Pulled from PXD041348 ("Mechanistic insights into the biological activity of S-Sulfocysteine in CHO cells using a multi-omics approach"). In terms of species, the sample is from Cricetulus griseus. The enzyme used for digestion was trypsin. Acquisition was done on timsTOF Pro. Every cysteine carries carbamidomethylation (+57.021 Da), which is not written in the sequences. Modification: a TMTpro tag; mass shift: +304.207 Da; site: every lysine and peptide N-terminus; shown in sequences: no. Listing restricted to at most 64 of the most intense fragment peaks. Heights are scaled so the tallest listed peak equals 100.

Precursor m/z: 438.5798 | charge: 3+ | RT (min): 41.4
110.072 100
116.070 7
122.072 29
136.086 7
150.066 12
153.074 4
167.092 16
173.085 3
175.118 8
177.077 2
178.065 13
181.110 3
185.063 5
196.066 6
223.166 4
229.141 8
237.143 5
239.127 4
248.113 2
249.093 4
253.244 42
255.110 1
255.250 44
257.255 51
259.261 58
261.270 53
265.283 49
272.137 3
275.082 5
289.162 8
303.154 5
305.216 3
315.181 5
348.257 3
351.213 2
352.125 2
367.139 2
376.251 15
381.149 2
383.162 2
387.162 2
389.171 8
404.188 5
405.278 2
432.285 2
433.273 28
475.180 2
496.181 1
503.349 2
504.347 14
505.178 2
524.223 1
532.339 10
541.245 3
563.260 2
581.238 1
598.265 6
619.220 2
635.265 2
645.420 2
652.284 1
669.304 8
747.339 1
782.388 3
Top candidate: AGVLAGHDNR 99%
Molecular formula: C49[13C]7H93N17[15N]2O17; Calculated mass: 1312.7172 Da; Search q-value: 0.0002; Order taken from the database: none
Ion assignments:
110.072  imm. H
175.118  y1+
272.137  y2-NH3+
289.162  y2+
305.216  tag ion
348.257  a1+
376.251  b1+
381.149  int. AGHD
387.162  y3-NH3+
404.188  y3+
405.278  a2+
433.273  b2+
504.347  a3+
524.223  y4-NH3+
532.339  b3+
541.245  y4+
581.238  y5-NH3+
598.265  y5+
645.420  b4+
652.284  y6-NH3+
669.304  y6+
782.388  y7+